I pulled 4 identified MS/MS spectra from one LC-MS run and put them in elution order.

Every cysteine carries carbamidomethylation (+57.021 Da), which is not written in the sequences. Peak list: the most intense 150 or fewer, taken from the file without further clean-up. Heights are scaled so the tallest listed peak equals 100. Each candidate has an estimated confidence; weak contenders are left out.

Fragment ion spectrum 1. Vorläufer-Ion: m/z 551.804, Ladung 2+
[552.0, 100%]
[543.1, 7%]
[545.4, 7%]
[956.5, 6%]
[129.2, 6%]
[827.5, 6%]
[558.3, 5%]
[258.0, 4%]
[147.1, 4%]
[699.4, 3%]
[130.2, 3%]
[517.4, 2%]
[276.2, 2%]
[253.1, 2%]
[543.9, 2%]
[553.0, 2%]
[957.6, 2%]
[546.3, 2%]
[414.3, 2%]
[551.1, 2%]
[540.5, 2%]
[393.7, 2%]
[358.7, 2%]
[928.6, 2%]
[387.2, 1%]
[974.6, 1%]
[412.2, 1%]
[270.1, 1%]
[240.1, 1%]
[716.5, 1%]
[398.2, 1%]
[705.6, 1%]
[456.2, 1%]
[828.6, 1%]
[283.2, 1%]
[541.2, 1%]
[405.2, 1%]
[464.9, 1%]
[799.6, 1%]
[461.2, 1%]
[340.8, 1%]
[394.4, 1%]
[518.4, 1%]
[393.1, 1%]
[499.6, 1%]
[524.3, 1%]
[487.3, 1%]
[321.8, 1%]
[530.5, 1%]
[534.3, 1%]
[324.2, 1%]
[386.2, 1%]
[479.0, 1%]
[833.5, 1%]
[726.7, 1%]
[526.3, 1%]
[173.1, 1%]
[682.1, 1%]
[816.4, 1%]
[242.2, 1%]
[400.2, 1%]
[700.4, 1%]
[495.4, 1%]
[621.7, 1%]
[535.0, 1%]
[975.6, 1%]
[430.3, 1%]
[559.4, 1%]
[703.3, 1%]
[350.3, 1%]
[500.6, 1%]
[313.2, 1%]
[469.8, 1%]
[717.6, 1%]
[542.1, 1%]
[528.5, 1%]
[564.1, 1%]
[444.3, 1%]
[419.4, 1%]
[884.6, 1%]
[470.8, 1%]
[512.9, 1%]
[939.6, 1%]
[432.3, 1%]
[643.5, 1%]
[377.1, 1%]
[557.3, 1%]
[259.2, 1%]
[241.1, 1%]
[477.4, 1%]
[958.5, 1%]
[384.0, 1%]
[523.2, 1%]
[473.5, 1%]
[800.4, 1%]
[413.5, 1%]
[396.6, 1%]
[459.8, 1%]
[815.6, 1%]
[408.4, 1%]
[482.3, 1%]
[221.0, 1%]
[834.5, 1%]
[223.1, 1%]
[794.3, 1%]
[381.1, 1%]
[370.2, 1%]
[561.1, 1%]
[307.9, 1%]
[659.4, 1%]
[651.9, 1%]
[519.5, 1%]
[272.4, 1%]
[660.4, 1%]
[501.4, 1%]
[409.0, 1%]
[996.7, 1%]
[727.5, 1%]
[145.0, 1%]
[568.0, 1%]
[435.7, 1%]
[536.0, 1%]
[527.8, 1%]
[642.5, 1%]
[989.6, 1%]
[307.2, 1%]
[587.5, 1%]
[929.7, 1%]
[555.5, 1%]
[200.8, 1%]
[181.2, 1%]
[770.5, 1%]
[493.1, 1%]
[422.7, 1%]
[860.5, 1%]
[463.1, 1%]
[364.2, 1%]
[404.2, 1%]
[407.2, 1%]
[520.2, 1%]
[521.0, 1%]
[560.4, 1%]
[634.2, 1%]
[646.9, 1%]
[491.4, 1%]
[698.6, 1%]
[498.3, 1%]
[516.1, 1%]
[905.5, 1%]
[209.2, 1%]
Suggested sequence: IRQFPGQEK
Chance of being right: 99%
Not ruled out: none
Formula: C49H79N15O14
Theoretical neutral mass: 1101.5931 Da
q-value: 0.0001
Order not fixed by the main ion series: none
Fragment matches: y1-18 = 129.2, y1 = 147.1, a2 = 242.2, y2 = 276.2, y3-18 = 386.2, y3-17 = 387.2, b3 = 398.2, y3 = 404.2, y4 = 461.2, y8^2 = 495.4, prec-18^2 = 543.1, b4 = 545.4, b4+i = 546.3, y5 = 558.3, y5+i = 559.4, b5 = 642.5, b6 = 699.4, b6+i = 700.4, y7-17 = 816.4, b7 = 827.5, b7+i = 828.6, y7 = 833.5, y7+i = 834.5, b8-17 = 939.6, b8 = 956.5, b8+i = 957.6, y8 = 989.6

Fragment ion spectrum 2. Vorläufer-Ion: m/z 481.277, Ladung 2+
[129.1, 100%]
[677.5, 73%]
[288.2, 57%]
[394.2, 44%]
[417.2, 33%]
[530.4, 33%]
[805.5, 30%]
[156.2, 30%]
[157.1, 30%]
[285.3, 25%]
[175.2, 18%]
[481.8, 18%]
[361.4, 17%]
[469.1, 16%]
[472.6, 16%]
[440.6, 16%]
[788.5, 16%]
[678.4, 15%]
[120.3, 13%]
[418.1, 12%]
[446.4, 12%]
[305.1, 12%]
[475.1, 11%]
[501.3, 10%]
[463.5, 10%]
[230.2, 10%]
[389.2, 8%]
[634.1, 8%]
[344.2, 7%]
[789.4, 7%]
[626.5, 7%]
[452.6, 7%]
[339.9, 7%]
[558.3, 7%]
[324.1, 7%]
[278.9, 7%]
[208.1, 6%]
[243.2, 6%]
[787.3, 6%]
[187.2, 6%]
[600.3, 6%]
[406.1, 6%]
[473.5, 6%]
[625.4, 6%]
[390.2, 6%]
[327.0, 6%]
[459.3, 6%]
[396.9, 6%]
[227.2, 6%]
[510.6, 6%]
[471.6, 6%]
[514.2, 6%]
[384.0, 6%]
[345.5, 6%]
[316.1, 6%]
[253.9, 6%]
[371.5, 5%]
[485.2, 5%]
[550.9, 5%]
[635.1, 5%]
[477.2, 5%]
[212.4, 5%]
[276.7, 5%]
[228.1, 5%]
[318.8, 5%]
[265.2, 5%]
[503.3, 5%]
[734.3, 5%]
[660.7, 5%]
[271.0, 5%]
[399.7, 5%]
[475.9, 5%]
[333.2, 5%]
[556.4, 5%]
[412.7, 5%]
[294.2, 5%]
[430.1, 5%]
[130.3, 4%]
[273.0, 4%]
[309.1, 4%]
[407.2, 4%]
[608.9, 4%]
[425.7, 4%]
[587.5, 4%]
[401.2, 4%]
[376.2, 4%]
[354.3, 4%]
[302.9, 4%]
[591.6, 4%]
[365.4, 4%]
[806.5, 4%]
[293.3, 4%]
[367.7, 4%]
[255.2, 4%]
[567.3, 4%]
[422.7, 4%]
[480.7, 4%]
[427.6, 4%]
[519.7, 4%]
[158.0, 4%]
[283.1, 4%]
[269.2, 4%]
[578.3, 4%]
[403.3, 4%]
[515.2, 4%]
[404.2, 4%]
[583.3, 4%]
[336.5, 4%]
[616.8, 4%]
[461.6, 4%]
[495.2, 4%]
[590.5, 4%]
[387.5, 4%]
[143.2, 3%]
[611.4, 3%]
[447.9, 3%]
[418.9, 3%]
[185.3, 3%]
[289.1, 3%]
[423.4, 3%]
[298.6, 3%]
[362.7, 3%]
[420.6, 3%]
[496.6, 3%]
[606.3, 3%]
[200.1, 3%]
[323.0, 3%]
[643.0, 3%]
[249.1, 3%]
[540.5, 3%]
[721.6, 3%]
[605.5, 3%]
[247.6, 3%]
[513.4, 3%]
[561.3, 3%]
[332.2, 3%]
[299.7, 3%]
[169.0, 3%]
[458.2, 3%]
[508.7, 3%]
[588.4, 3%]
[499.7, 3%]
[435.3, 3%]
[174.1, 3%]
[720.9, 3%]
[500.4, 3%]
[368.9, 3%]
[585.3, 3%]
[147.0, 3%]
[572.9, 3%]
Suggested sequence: GVQFLELR
Chance of being right: 99%
Not ruled out: none
Formula: C44H72N12O12
Theoretical neutral mass: 960.5393 Da
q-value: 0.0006
Order not fixed by the main ion series: G1-V2
Fragment matches: F immonium = 120.3, a2 = 129.1, y1 = 175.2, b3 = 285.3, y2 = 288.2, y3 = 417.2, y3+i = 418.1, prec-18^2 = 472.6, y4 = 530.4, y5 = 677.5, y5+i = 678.4, y6-17 = 788.5, y6-17+i = 789.4, y6 = 805.5, y6+i = 806.5

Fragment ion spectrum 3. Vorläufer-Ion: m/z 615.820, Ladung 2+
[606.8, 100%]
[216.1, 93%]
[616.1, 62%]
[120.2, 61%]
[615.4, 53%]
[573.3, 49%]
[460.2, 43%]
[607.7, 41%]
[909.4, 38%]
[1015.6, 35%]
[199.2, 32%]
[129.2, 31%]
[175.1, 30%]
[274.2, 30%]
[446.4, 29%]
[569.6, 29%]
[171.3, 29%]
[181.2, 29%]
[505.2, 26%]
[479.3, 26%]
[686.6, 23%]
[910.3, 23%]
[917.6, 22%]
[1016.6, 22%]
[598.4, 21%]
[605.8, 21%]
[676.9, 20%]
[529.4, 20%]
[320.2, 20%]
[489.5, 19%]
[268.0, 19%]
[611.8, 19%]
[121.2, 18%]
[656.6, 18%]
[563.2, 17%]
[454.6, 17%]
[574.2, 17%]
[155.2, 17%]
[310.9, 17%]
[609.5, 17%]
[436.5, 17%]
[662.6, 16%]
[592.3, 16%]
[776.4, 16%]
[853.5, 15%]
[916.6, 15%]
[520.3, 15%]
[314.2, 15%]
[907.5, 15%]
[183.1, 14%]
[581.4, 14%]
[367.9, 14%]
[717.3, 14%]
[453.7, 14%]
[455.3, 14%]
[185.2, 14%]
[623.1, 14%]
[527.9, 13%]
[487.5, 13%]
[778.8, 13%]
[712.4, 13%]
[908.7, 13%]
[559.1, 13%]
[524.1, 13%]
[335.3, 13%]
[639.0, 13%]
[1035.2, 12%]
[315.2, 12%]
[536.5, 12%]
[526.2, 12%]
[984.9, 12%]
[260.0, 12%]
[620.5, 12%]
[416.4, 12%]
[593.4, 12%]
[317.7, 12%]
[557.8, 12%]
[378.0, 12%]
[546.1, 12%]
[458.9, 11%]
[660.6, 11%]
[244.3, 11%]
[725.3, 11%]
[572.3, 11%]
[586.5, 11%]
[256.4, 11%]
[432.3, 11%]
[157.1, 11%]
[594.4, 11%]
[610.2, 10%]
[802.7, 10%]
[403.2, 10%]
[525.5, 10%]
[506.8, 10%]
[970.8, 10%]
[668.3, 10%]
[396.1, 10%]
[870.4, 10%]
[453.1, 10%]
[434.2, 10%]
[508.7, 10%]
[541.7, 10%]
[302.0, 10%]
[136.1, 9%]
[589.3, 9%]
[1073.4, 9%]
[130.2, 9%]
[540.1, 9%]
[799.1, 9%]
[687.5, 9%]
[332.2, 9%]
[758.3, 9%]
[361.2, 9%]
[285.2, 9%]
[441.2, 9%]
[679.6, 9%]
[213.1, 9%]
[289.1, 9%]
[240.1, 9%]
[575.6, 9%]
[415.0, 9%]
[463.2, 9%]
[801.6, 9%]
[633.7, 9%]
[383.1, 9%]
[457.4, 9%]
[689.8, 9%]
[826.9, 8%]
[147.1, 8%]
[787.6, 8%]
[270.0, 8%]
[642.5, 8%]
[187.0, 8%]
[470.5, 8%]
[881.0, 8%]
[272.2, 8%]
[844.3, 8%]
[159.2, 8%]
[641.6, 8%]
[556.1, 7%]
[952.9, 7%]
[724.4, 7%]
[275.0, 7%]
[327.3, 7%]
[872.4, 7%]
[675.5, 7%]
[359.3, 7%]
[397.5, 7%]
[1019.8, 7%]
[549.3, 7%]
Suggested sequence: SQVDDLLGEVR
Chance of being right: 99%
Not ruled out: none
Formula: C51H87N15O20
Theoretical neutral mass: 1229.6252 Da
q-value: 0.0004
Order not fixed by the main ion series: S1-Q2, D5-L6
Fragment matches: y1-18 = 157.1, y1 = 175.1, b2-17 = 199.2, b2 = 216.1, y2 = 274.2, b3 = 315.2, y3 = 403.2, y4 = 460.2, y5 = 573.3, y5+i = 574.2, prec-18^2 = 606.8, y7 = 801.6, y8 = 916.6, y9 = 1015.6, y9+i = 1016.6

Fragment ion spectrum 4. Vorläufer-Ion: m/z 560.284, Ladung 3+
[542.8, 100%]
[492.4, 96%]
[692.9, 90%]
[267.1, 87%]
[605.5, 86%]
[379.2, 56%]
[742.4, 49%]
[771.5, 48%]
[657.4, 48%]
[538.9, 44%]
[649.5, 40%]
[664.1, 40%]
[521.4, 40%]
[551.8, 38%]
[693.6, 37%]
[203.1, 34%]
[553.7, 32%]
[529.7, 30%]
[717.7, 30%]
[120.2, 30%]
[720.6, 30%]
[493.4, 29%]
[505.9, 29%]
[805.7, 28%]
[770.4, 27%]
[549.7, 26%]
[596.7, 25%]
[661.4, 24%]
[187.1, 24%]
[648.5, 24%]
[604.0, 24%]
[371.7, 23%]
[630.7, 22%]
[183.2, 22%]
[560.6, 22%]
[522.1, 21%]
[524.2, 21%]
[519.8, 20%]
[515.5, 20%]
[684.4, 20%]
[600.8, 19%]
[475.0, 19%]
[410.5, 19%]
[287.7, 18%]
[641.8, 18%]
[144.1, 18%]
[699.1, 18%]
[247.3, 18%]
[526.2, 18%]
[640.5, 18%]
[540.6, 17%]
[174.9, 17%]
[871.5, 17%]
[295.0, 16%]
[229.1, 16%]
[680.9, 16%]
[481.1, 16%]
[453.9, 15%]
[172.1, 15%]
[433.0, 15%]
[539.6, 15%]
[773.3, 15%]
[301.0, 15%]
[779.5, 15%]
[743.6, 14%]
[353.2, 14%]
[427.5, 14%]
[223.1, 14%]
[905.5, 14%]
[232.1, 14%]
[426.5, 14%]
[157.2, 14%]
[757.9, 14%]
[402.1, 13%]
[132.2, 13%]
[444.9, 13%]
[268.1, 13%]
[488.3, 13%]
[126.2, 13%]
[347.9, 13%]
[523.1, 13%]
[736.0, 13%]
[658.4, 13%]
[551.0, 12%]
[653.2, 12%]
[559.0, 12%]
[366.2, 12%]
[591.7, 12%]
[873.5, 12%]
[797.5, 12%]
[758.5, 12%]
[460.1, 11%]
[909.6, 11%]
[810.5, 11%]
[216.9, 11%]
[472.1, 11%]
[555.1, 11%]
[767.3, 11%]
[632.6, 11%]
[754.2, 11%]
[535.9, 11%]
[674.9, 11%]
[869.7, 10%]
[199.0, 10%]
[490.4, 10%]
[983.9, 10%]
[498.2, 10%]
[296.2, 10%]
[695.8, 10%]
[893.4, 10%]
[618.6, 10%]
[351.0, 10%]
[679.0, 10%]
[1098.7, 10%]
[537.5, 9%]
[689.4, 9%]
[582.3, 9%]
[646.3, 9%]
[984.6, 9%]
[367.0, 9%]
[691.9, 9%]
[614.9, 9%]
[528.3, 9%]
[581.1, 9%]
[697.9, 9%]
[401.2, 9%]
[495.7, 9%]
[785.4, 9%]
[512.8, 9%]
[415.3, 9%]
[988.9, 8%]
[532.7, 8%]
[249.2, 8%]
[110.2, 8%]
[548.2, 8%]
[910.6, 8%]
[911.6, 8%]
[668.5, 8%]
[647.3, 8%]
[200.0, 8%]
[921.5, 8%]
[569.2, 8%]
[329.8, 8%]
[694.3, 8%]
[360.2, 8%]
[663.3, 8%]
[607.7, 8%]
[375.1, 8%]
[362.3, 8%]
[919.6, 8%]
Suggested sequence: M[Oxidation]FANTDLQHLLFGR
Chance of being right: 99%
Not ruled out: none
Formula: C75H115N21O21S
Theoretical neutral mass: 1677.8297 Da
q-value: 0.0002
Order not fixed by the main ion series: M1-F2, N4-T5, D6-Q8, G13-R14
Fragment matches: H immonium = 110.2, F immonium = 120.2, y2 = 232.1, a2 = 267.1, y3-17 = 362.3, b3 = 366.2, y3 = 379.2, y4 or y8^2 = 492.4, b5 = 581.1, y5 = 605.5, y11^2 = 657.4, y12^2 = 692.9, y6 = 742.4, b8-18 = 919.6, y9 = 1098.7

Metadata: Derived from Methylorubrum extorquens PA1. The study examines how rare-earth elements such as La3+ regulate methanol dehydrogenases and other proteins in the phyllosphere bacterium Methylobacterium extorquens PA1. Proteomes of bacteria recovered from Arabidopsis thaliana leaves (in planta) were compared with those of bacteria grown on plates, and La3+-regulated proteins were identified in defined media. Experimental condition: strain: PA1; material: bacterial cells; setting: in planta (Arabidopsis thaliana phyllosphere). Digestion protease: trypsin. Fragmentation: HCD; instrument: Orbitrap Fusion. Fragment m/z values are accurate only to about 0.5.